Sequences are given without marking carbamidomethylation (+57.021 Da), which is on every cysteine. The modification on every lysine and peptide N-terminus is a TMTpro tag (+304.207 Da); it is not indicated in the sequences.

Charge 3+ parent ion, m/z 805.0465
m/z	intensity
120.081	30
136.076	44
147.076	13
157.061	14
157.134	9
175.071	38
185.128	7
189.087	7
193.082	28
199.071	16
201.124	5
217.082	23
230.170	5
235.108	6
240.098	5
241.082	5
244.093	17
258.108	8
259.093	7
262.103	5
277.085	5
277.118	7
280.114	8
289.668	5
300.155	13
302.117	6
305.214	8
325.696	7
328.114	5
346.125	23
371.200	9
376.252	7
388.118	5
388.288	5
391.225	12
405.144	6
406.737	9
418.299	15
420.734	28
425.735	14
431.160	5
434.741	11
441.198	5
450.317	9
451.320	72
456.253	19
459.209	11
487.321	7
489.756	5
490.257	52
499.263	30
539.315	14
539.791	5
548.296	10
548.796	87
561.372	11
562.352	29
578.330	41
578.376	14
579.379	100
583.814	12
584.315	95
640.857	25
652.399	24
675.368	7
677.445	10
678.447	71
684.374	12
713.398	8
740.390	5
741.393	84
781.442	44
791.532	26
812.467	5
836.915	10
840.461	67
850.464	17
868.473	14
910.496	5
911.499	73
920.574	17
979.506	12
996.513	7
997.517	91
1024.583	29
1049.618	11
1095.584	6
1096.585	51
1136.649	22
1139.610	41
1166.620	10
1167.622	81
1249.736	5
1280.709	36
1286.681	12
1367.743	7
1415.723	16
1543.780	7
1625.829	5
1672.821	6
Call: LCYVALDFEQEM(ox)ATAASSS
Confidence: 99%
Competing matches: none in contention
Molecular formula: C97[13C]7H162N22[15N]2O37S2
Monoisotopic mass: 2412.1150 Da
Error: +1.1 ppm
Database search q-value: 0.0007
Observed mass: 2412.118 Da
Order not fixed by the main ion series: M12-A16
Fragment matches: 120.081 = imm(F); 136.076 = imm(Y); 175.071 = y2-18; 193.082 = y2; 262.103 = y3-18; 280.114 = y3; 300.155 = internal ALD; 305.214 = intact tag; 405.144 = internal QEM(ox); 418.299 = b1; 578.330 = b2; 713.398 = a3; 741.393 = b3; 812.467 = a4; 840.461 = b4; 911.499 = b5; 1024.583 = b6; 1139.610 = b7; 1286.681 = b8; 1415.723 = b9; 1543.780 = b10; 1672.821 = b11

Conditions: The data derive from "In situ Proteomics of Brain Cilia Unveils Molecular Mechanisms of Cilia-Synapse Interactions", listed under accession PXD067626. Organism(s): Mus musculus. Cleavage enzyme: trypsin. The experiment used HCD for fragmentation.